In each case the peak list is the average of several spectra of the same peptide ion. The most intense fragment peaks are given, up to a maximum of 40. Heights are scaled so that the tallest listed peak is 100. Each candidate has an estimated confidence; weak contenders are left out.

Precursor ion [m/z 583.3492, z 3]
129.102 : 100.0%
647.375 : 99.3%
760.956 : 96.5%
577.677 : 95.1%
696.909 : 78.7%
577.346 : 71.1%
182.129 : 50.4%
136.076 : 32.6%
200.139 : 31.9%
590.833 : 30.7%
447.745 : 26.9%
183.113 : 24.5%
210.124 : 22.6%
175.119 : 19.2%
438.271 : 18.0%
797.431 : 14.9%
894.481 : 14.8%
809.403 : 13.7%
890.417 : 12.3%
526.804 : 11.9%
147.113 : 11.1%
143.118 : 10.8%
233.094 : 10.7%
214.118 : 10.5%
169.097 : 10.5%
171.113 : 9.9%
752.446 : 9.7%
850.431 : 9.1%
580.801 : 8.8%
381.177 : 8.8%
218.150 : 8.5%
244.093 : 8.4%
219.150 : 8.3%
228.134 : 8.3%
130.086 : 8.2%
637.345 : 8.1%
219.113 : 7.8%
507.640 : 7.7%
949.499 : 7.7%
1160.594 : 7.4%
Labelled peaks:
mz,ion
175.119,y1
526.804,y8++
590.833,y9++
647.375,y10++
696.909,y11++
760.956,y12++
507.640,y12+++
228.134,b2
809.403,y6-NH3
752.446,y12-NH3++
210.124,b2-H2O
438.271,b4-NH3
219.150,b4-H2O++
200.139,a2
577.346,prec-H2O+++
577.677,prec-NH3+++
136.076,imm. Y
What it could be:
1. QVKVLQLINAYRFR 90%
Elemental formula: C81H134N24O19
Intensity explained: 63%
Bond coverage: 6 of 13
From protein: 2-oxoglutarate dehydrogenase E1 component (sucA, P0AFG3)
Location: 89-102
Stretches of unproven order: Q1-V2, L7-F13

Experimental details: Organism of origin: Escherichia coli. Fragmentation = HCD.